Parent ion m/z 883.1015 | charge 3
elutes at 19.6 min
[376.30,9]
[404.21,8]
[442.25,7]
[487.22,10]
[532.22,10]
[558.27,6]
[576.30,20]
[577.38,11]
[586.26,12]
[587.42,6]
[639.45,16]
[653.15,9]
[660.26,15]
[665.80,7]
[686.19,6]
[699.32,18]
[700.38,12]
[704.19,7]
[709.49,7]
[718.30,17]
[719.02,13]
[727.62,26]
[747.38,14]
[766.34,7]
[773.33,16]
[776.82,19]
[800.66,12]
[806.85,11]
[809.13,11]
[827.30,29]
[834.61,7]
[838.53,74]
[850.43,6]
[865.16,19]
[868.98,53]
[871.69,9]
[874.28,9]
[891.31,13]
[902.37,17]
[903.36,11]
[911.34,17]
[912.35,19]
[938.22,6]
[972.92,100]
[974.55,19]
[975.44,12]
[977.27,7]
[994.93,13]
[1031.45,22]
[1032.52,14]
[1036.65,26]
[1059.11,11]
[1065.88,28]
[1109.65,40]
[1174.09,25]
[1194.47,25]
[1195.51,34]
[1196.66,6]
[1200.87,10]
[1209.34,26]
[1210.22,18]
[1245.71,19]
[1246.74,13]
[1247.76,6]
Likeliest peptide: TEAESWYQTK(+229.16)YEELQQTAGR (near certain)
Mods: a TMT 6/10/11-plex tag on K10
Formula: C113[13C]4H176N29[15N]O40
Calculated mass: 2646.2765 Da
Error: +2.3 ppm
Backbone bonds with an ion: 12 of 19
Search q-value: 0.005
Species: Homo sapiens
Observed mass: 2646.283 Da
Interpreted peaks:
[376.30,9] "none"
[404.21,8] "y4"
[442.25,7] "none"
[487.22,10] "none"
[532.22,10] "y5"
[558.27,6] "none"
[576.30,20] "none"
[577.38,11] "none"
[586.26,12] "none"
[587.42,6] "none"
[639.45,16] "none"
[653.15,9] "none"
[660.26,15] "y6"
[665.80,7] "none"
[686.19,6] "b6-H2O"
[699.32,18] "none"
[700.38,12] "none"
[704.19,7] "b6"
[709.49,7] "none"
[718.30,17] "b10-H2O 2+"
[719.02,13] "none"
[727.62,26] "b10 2+"
[747.38,14] "none"
[766.34,7] "none"
[773.33,16] "y7"
[776.82,19] "y11 2+ or y17-H2O 3+"
[800.66,12] "none"
[806.85,11] "none"
[809.13,11] "b11 2+"
[827.30,29] "y12 2+"
[834.61,7] "none"
[838.53,74] "none"
[850.43,6] "none"
[865.16,19] "none"
[868.98,53] "none"
[871.69,9] "none"
[874.28,9] "none"
[891.31,13] "y13 2+"
[902.37,17] "y8"
[903.36,11] "y8 iso1"
[911.34,17] "none"
[912.35,19] "none"
[938.22,6] "b13 2+"
[972.92,100] "y14 2+"
[974.55,19] "none"
[975.44,12] "none"
[977.27,7] "b8-H2O"
[994.93,13] "none"
[1031.45,22] "y9"
[1032.52,14] "y9 iso1"
[1036.65,26] "none"
[1059.11,11] "none"
[1065.88,28] "y15 2+"
[1109.65,40] "none"
[1174.09,25] "none"
[1194.47,25] "y10"
[1195.51,34] "none"
[1196.66,6] "none"
[1200.87,10] "none"
[1209.34,26] "y18 2+"
[1210.22,18] "none"
[1245.71,19] "none"
[1246.74,13] "none"
[1247.76,6] "none"

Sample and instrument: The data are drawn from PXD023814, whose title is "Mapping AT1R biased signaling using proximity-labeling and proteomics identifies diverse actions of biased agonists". The sample comes from Homo sapiens. The sample: material: cells (streptavidin-enriched proximity-labeled proteins); genotype: doxycycline-inducible AT1R-APEX overexpression; extract: biotin-streptavidin enrichment; method: TMT multiplexed labeling, Orbitrap. The proteins were cleaved with trypsin. Which fragmentation method? CID. The fragment scans are low resolution (about ±0.5 m/z).